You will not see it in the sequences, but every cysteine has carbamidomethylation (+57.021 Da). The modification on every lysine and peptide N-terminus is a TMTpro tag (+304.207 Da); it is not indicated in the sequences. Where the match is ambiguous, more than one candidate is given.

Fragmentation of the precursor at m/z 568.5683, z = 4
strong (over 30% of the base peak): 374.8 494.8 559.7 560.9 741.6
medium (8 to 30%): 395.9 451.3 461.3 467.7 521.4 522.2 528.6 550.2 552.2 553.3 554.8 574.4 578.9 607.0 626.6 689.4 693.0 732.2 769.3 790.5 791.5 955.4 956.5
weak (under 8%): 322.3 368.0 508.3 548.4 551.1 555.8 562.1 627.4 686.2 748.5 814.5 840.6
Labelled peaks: 451.3 = y1 +K; 508.3 = y2 +G; 368.0 = y4(2+) +PE; 791.5 = y5 +G; 521.4 = y7(2+) +IH; 578.9 = y8(2+) +D; 693.0 = y10(2+) +DI; 741.6 = y11(2+) +P; 494.8 = y11(3+); 528.6 = y12(3+) +T; 461.3 = b2 +VG; 574.4 = b3 +I; 689.4 = b4 +D; 790.5 = b5 +T; 769.3 = b12(2+); 840.6 = y13-H2O(2+); 607.0 = b9-H2O(2+)
Likeliest peptide: VGIDTPDIDIHGPEGK
ID confidence: 0.99
Molecular formula: C88[13C]14H165N21[15N]4O32
Theoretical neutral mass: 2270.2404 Da
Error: +1.6 ppm
Bonds covered: 11 of 15
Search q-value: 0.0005

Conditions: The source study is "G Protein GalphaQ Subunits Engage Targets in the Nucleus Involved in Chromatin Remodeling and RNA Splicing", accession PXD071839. Sample: Homo sapiens. Recorded for this sample: strain: HEK293A; material: cells; extract: streptavidin pulldown of biotinylated proteins; multiplexed conditions: Galphaq(Q209L)-TurboID, Galphaq(wild type)-TurboID, TurboID-CaaX control. The peptides come from proteins digested with trypsin. Fragmentation was carried out by CID, with Orbitrap Fusion as the instrument. MS2 resolution: low (0.5 m/z tolerance).